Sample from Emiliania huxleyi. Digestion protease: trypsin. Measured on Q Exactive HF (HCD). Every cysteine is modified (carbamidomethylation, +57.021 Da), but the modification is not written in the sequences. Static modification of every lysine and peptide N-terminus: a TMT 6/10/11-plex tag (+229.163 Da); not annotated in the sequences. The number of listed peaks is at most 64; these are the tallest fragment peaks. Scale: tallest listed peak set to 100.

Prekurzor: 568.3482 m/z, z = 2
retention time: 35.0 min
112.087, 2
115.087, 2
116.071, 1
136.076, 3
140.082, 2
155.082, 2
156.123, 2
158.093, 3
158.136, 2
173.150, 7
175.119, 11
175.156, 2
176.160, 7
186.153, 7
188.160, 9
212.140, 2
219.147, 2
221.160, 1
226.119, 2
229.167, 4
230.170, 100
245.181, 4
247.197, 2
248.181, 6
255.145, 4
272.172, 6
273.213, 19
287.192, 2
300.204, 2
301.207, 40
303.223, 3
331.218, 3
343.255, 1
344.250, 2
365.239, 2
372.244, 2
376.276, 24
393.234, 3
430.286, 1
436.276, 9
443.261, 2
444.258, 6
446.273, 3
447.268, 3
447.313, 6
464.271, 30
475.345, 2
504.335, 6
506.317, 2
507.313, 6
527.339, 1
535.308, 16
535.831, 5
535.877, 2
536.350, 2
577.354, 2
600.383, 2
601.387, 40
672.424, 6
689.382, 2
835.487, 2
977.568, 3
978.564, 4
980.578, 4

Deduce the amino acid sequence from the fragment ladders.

Precursor m/z 568.3482 at 2+ works out to 1134.682 Da neutral mass.

y ladder, starting at 19.018 for water plus a proton, read from the C-terminus:
y1 376.276: +357.258 = K(+229.16)
y2 447.313: +71.037 = A
y3 504.335: +57.022 = G
y4 601.387: +97.052 = P
y5 672.424: +71.037 = A
y6 835.487: +163.063 = Y
Subtracting the last y ion from MH+: 300.20 = A with the terminal +229.16

For the b series, read from the N-terminus and start from a proton (1.007):
b1 301.207: +300.200 = A with the terminal +229.16
b2 464.271: +163.064 = Y
b3 535.308: +71.037 = A
b5 689.382: +154.074 = perhaps G + P (order unknown)
Whole peptide (MH+, less water) minus the last b ion: 428.30 = perhaps A + K(+229.16) (order unknown)

Matched peptide: AYAPGAK. Calculated mass: 1134.680 Da.

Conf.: firm
What each peak is:
136.076,imm Y
155.082,int. PG
226.119,int. APG
230.170,cleaved tag
273.213,a(1)
301.207,b(1)
376.276,y(1)
430.286,y(2)-NH3
436.276,a(2)
447.313,y(2)
464.271,b(2)
504.335,y(3)
507.313,a(3)
535.308,b(3)
601.387,y(4)
672.424,y(5)
689.382,b(5)
835.487,y(6)